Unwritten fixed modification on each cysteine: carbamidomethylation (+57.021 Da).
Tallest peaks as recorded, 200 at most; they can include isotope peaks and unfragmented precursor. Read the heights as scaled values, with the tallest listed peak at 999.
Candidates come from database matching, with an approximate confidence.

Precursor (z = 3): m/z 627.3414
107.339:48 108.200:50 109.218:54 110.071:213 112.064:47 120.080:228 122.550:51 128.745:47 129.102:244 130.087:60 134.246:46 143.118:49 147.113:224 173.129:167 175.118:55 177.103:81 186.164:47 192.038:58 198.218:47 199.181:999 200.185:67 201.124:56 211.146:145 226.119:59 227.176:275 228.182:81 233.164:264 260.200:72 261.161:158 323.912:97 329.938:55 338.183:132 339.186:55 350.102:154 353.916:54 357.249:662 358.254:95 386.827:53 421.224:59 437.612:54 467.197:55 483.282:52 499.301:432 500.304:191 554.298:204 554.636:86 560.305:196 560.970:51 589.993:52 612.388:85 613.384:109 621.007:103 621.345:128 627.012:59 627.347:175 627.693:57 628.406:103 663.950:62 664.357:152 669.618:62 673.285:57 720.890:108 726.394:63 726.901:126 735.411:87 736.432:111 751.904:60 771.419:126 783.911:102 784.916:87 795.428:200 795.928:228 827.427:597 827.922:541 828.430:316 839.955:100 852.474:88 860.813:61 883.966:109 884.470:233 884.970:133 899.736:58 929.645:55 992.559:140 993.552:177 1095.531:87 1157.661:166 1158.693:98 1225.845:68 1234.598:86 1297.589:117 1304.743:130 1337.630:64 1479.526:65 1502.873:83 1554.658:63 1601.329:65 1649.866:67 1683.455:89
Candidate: ILSDM[Oxidation]FSTEKEILPLK
Assignment confidence: high
Competing matches: none close
PTMs: oxidation on M5 | Elemental formula: C85H142N18O27S | Precursor error: +0.6 ppm | Intensity explained: 44% | Source protein: Carboxylesterase 1C (Ces1c, P23953) | Residues: 96-111 | Organism: Mus musculus | Measured neutral mass: 1879.002 Da | Residues whose order the peaks leave open: S7-E11
Annotated peaks:
y1: 147.113
y2: 260.200
y3: 357.249
y10: 1157.661
y11: 1304.743
y12²⁺: 726.394
y13²⁺: 783.911
y14²⁺: 827.427
y15²⁺: 883.966
b2: 227.176
b11: 1297.589
y1-H2O: 129.102
y1-NH3: 130.087
y13-CH4SO²⁺: 751.904
y14-CH4SO²⁺: 795.428
a2: 199.181
internal SDM[Oxidation]: 350.102
imm F: 120.080
a2 iso1: 200.185
b2 iso1: 228.182
y3 iso1: 358.254
y14-CH4SO²⁺ iso1: 795.928
y14²⁺ iso1: 827.922
y14²⁺ iso2: 828.430

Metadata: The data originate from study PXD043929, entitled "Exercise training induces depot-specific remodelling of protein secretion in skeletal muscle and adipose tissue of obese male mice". Derived from Mus musculus. The digestion used trypsin.